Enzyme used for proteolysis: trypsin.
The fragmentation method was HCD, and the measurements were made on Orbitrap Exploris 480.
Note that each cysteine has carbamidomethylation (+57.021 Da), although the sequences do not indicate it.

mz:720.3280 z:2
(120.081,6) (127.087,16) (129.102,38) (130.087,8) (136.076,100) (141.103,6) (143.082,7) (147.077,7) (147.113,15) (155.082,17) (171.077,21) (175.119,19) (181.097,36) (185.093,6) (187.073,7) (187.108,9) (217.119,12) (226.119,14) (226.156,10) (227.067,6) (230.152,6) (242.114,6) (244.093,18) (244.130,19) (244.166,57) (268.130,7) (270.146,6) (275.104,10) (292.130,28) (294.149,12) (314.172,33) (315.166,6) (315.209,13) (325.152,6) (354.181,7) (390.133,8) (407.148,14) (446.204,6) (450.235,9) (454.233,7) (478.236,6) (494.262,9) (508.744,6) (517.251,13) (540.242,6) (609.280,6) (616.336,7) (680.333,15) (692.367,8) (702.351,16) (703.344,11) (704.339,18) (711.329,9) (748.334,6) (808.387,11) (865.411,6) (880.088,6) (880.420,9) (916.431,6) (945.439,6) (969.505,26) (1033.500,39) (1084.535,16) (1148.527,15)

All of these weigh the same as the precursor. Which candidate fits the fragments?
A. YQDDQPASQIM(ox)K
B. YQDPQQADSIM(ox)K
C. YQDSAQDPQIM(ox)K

B fits best.

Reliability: near certain
Ion assignments: 129.102 (y1-H2O), 130.087 (y1-NH3), 136.076 (imm(Y)), 147.113 (y1), 230.152 (y2-CH4SO), 275.104 (b2-NH3), 292.130 (b2), 294.149 (y2), 354.181 (int(PQQ)), 390.133 (b3-NH3), 494.262 (y4), 508.744 (y9-NH3++), 517.251 (y9++), 540.242 (int(PQQAD)), 680.333 (y6), 711.329 (precursor-H2O++), 808.387 (y7), 969.505 (y9-CH4SO), 1033.500 (y9), 1084.535 (y10-CH4SO), 1148.527 (y10)